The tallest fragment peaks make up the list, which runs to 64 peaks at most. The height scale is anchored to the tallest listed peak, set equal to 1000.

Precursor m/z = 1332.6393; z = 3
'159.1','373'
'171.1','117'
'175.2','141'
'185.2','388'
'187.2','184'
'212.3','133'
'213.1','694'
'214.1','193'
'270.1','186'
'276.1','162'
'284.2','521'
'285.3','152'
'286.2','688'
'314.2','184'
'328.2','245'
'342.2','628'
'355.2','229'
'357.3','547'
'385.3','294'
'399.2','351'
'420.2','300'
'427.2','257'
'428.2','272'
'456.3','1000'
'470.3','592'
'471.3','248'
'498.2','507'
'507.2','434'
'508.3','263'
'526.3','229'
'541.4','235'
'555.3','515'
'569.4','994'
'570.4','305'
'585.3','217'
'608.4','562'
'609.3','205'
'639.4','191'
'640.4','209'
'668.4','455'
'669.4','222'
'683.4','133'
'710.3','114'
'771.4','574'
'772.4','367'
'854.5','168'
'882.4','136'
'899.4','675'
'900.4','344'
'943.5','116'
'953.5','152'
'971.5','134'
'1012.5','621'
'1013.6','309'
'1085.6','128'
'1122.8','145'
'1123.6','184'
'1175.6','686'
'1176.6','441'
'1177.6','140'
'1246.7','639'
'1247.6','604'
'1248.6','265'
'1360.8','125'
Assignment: VIAVDAVPDDVASTWVNPDEPDETTIAYLQYTSGSTR (high, 90%)
PTMs: none | Molecular formula: C175H267N43O64 | Mass error: +0.0 ppm | Matched intensity: 54% | Backbone bonds with an ion: 16 of 36 | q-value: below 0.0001 | Protein match: Long-chain-fatty-acid--AMP ligase FadD32 (fadD32, A0R618) | Protein positions: 156-192 | Organism: Mycolicibacterium smegmatis | Precursor neutral mass: 3994.896 Da
Fragment matches:
159.1	imm(W)
175.2	y1
185.2	a2
213.1	b2
276.1	y2
284.2	b3
420.2	y4
498.2	b5
507.2	y5
569.4	b6
570.4	b6 isotope
608.4	y6
609.3	y6 isotope
668.4	b7
669.4	b7 isotope
771.4	y7
772.4	y7 isotope
882.4	y8-NH3
899.4	y8
900.4	y8 isotope
1012.5	y9
1013.6	y9 isotope
1122.8	y20++
1175.6	y10
1176.6	y10 isotope
1246.7	y11
1247.6	y11 isotope

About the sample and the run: Organism(s): Mycolicibacterium smegmatis. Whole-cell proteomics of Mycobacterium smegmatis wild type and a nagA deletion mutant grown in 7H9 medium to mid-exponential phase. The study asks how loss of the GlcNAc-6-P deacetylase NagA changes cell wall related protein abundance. Recorded for this sample: material: whole cells; medium: Middlebrook 7H9; time: mid-exponential phase (OD600 0.8); genotype: wild type. The digest was prepared with trypsin. Analysis was carried out on Orbitrap Fusion. MS2 resolution: low (0.5 m/z tolerance).